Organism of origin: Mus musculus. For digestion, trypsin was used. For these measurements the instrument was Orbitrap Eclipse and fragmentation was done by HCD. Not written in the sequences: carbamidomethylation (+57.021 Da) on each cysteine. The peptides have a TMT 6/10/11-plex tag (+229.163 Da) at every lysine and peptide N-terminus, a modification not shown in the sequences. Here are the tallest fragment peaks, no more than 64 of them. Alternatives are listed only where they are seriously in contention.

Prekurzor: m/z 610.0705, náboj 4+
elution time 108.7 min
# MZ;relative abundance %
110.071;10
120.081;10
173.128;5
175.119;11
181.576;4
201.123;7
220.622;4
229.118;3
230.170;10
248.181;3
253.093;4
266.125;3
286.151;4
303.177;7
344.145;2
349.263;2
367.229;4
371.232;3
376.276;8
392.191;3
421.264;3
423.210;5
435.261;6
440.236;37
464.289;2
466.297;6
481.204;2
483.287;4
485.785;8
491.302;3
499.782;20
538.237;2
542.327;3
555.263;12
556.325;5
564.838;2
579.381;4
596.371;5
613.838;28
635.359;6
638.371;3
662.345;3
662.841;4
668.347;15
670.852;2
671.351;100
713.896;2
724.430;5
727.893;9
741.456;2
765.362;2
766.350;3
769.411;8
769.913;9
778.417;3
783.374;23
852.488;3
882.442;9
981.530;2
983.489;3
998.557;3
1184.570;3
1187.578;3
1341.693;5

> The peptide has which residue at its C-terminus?
Residue: arginine (R).

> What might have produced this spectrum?
NRLQQELDDLTVDLDHQR
Probability correct: 99%

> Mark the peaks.
175.119 y1; 303.177 y2; 440.236 y3; 220.622 y3²⁺; 555.263 y4; 668.347 y5; 783.374 y6; 392.191 y6²⁺; 882.442 y7; 983.489 y8; 741.456 b4; 371.232 b4²⁺; 435.261 b5²⁺; 998.557 b6; 499.782 b6²⁺; 556.325 b7²⁺; 613.838 b8²⁺; 1341.693 b9; 671.351 b9²⁺; 727.893 b10²⁺; 778.417 b11²⁺; 286.151 y2-NH3; 423.210 y3-NH3; 538.237 y4-NH3; 765.362 y6-H2O; 766.350 y6-NH3; 483.287 b2-NH3; 596.371 b3-NH3; 724.430 b4-NH3; 852.488 b5-NH3; 981.530 b6-NH3; 662.345 b9-H2O²⁺; 662.841 b9-NH3²⁺; 769.411 b11-H2O²⁺; 173.128 internal TV-CO; 201.123 internal TV; 229.118 internal LD; 253.093 internal DH; 266.125 internal HQ; 344.145 internal LDD; 481.204 internal DLDH; 110.071 imm H; 230.170 tag ion; 769.913 b11-H2O²⁺+i